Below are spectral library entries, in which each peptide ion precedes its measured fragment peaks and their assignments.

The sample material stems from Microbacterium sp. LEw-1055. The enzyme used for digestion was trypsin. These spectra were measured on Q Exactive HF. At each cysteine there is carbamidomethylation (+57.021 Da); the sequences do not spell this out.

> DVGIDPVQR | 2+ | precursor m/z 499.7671
70.066 (rel. 39) "imm P"
72.081 (rel. 32) "imm V"
84.081 (rel. 5)
86.097 (rel. 36) "imm L/I"
88.040 (rel. 3) "a1"
104.053 (rel. 9)
110.071 (rel. 9)
115.087 (rel. 4)
116.071 (rel. 4)
127.087 (rel. 6)
129.103 (rel. 4)
136.076 (rel. 5)
142.086 (rel. 6)
143.081 (rel. 3)
143.118 (rel. 19) "GI-CO internal"
169.098 (rel. 4)
171.113 (rel. 4) "GI internal"
175.119 (rel. 24) "y1"
187.108 (rel. 100) "a2"
212.941 (rel. 3)
212.959 (rel. 4)
215.102 (rel. 21) "b2"
272.124 (rel. 19) "b3"
286.148 (rel. 5) "y2-NH3"
482.273 (rel. 5) "y4-NH3"
614.329 (rel. 3) "y5"
620.310 (rel. 3)
784.428 (rel. 10) "y7"
How sure: 0.95

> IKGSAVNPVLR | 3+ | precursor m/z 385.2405
84.081 (rel. 46) "imm K-NH3"
86.097 (rel. 100) "imm L/I"
87.056 (rel. 33) "imm N"
115.087 (rel. 3)
129.103 (rel. 37)
141.102 (rel. 3) "b3-H2O^2+"
158.093 (rel. 12) "y1-NH3"
169.134 (rel. 16)
175.119 (rel. 59) "y1"
183.149 (rel. 81)
197.128 (rel. 5)
198.087 (rel. 13)
211.145 (rel. 30)
212.999 (rel. 12)
214.119 (rel. 5)
246.156 (rel. 40)
271.176 (rel. 11) "y2-NH3"
282.659 (rel. 3)
288.203 (rel. 29) "y2"
328.689 (rel. 5)
344.193 (rel. 6) "KGSA internal"
354.179 (rel. 4)
372.186 (rel. 17) "SAVN internal"
375.198 (rel. 12)
387.271 (rel. 17) "y3"
443.262 (rel. 3)
446.236 (rel. 63)
457.282 (rel. 6) "b5"
482.273 (rel. 3)
484.325 (rel. 62) "y4"
553.345 (rel. 6)
556.350 (rel. 4) "b6"
559.321 (rel. 62)
598.370 (rel. 11) "y5"
609.332 (rel. 11)
656.372 (rel. 37)
How sure: 0.98